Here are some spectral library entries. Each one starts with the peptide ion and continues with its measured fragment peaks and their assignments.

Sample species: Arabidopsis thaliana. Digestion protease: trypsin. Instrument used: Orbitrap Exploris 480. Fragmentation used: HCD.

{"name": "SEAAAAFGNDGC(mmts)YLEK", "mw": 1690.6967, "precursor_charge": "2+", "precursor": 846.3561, "data": {"120.08": [142, "immonium F"], "129.10": [54, "y1-H2O"], "130.09": [58, "y1-NH3"], "136.08": [46, "immonium Y"], "143.08": [177, "internal AA"], "147.11": [116, "y1"], "159.08": 41, "169.10": 67, "171.08": 44, "189.09": [225, "a2"], "191.12": 40, "199.07": [35, "b2-H2O"], "201.09": [33, "internal EA"], "214.12": [247, "internal AAA"], "217.08": [728, "b2"], "240.13": 56, "243.10": 59, "257.16": 50, "258.15": [97, "y2-H2O"], "270.11": [158, "b3-H2O"], "272.12": [47, "internal EAA"], "276.16": [130, "y2"], "283.14": 36, "285.16": [107, "internal AAAA"], "288.12": [999, "b3"], "314.14": 133, "323.14": 33, "325.15": 48, "331.16": [67, "a4"], "341.15": [201, "b4-H2O"], "359.16": [375, "b4"], "367.16": 36, "370.09": [49, "internal GC(mmts)Y"], "384.19": 40, "385.17": 193, "389.24": [138, "y3"], "394.17": 34, "402.20": [80, "a5"], "412.18": [335, "b5-H2O"], "430.19": [229, "b5"], "434.17": [47, "internal FGND"], "456.21": 69, "473.23": [36, "a6"], "483.22": [145, "b6-H2O"], "501.23": [99, "b6"], "532.24": 39, "552.30": [178, "y4"], "639.16": 35, "701.30": [83, "y5"], "752.24": 60, "758.32": [387, "y6"], "786.23": 51, "873.35": [143, "y7"], "945.52": 57, "987.39": [178, "y8"], "1027.38": [42, "y9-NH3"], "1044.42": [816, "y9"], "1173.47": [44, "y10-H2O"], "1174.46": [40, "y10-NH3"], "1191.48": [808, "y10"], "1262.52": [635, "y11"], "1333.56": [363, "y12"], "1404.60": [128, "y13"], "1475.63": [58, "y14"]}}
Confidence: 0.99